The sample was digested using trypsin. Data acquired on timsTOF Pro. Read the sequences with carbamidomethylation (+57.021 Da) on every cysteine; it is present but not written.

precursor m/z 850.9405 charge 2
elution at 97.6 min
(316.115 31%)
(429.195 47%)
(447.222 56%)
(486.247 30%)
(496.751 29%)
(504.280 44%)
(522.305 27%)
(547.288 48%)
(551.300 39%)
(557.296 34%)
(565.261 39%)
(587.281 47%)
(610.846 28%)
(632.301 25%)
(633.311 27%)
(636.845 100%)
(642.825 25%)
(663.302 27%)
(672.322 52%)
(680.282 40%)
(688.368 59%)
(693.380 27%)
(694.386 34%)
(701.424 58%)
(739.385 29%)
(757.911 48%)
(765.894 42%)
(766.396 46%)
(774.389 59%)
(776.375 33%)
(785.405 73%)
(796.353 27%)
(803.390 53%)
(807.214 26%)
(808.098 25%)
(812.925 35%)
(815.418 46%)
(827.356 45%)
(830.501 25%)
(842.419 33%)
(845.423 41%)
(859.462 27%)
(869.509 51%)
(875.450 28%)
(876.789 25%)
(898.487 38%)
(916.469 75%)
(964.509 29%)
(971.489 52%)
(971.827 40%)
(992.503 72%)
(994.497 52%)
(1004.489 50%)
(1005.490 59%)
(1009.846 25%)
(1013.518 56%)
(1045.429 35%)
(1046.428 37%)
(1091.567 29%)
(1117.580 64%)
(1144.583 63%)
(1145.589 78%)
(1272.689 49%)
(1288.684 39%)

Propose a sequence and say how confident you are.
1) ADEIKDLIDQLGEGGK (confidence 0.99)

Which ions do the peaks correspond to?
447.222  y5
688.368  y7
803.390  y8
916.469  y9
1144.583  y11
1272.689  y12
636.845  y12++
693.380  y13++
757.911  y14++
815.418  y15++
316.115  b3
429.195  b4
557.296  b5
672.322  b6
785.405  b7
898.487  b8
1013.518  b9
842.419  precursor-NH3++
1145.589  y11 isotope

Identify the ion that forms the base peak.
m/z 636.845: y12++, the last 12 residues (KDLIDQLGEGGK), charge 2+.

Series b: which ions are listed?
b3, b4, b5, b6, b7, b8 and b9.

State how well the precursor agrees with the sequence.
Theoretical m/z = 850.9387, thus error = +2.1 ppm.

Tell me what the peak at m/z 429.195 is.
The peak at m/z 429.195 is the ion b4, which here means the first 4 residues (ADEI), charge 1+.